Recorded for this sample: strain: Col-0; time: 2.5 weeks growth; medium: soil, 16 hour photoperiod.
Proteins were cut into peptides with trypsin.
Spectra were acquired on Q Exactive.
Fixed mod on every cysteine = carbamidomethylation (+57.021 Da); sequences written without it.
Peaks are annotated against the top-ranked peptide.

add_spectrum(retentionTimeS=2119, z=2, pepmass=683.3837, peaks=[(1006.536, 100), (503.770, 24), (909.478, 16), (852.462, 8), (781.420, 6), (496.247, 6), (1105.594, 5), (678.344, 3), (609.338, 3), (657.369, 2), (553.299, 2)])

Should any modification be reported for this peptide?
No modifications to list.

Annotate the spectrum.
y_4: 496.247
y_5: 609.338
y_7: 781.420
y_8: 852.462
y_9: 909.478
y_10: 1006.536
y_10(2+): 503.770
y_11: 1105.594
y_11(2+): 553.299

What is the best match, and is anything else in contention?
LFVPGAATIYSAR [99%]

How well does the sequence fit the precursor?
Calc. m/z 683.3799, error +5.6 ppm.

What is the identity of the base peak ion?
Identity of m/z 1006.536: y_10 - the last 10 residues (PGAATIYSAR), charge 1+.